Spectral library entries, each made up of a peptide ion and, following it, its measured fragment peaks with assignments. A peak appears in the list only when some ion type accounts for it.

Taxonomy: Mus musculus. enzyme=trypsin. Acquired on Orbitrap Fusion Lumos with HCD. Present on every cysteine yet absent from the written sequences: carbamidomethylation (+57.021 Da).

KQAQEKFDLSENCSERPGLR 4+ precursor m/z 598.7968
766.858 = 100 "y13^2" / 840.391 = 77 "y14^2" / 652.802 = 74 "y11^2" / 594.540 = 69 "precursor-17^4" / 594.792 = 64 "precursor-17^4 M+1" / 712.676 = 57 "y18^3" / 709.349 = 56 "y12^2" / 755.362 = 32 "y19^3"
609.282 = 24 "y10^2" / 544.767 = 23 "y9^2" / 488.245 = 22 "b8^2" / 585.291 = 16 "b5" / 120.080 = 16 "b2-18^2" / 240.133 = 15 "b2-17" / 175.118 = 15 "y1" / 594.283 = 15 "precursor-18^4"
683.317 = 15 "b17^3" / 904.926 = 13 "y15^2 M+1" / 386.202 = 12 "int. QEK" / 430.730 = 9 "b7^2" / 442.278 = 9 "y4" / 904.431 = 9 "y15^2" / 479.728 = 8 "b8-17^2" / 439.234 = 8 "b4-17"
201.122 = 7 "int. LS" / 257.161 = 7 "b2" / 536.250 = 7 "y9-17^2" / 568.271 = 6 "b5-17" / 200.103 = 6 "int. QA"
Confidence in the match: very strong, 99%

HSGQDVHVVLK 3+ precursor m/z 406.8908
129.102 = 100 "y1-18" / 381.170 = 84 "b7^2" / 147.113 = 62 "y1" / 525.205 = 45 "b5" / 430.703 = 44 "b8^2" / 624.274 = 39 "b6" / 130.086 = 37 "y1-17" / 298.200 = 30 "y5^2"
260.198 = 23 "y2" / 225.098 = 22 "b2" / 458.335 = 21 "y4" / 480.241 = 20 "b9^2" / 336.204 = 19 "int. VHV" / 237.135 = 18 "int. VH" / 347.735 = 16 "y6^2" / 595.395 = 15 "y5"
372.168 = 15 "b7-18^2" / 421.698 = 15 "b8-18^2" / 359.268 = 14 "y3" / 435.273 = 11 "int. VHVV" / 541.302 = 11 "y10^2" / 209.139 = 9 "int. VH-28" / 507.197 = 9 "b5-18" / 606.263 = 9 "b6-18"
199.144 = 7 "int. VV" / 596.279 = 7 "a6"
Confidence in the match: very strong, 99%

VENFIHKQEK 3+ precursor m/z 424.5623
129.102 = 100 "y1-18" / 201.124 = 96 "a2" / 120.081 = 75 "imm. F" / 586.806 = 73 "y9^2" / 577.803 = 66 "y9-18^2" / 669.364 = 62 "y5" / 522.285 = 61 "y8^2" / 147.113 = 45 "y1"
532.308 = 39 "y4" / 782.453 = 39 "y6" / 130.086 = 33 "y1-17" / 229.118 = 25 "b2" / 391.161 = 24 "int. ENF" / 335.188 = 22 "y5^2" / 404.215 = 20 "y3" / 465.264 = 17 "y7^2"
258.146 = 16 "y2-18" / 373.153 = 16 "int. ENF-18"
Confidence in the match: very strong, 99%

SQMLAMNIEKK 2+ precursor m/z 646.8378
216.098 = 100 "b2" / 1077.576 = 79 "y9" / 833.457 = 52 "y7" / 946.537 = 40 "y8" / 347.137 = 37 "b3" / 762.415 = 23 "y6" / 129.103 = 22 "y1-18" / 603.327 = 18 "y10^2"
147.112 = 17 "y1" / 199.073 = 15 "b2-17"
Confidence in the match: very strong, 99%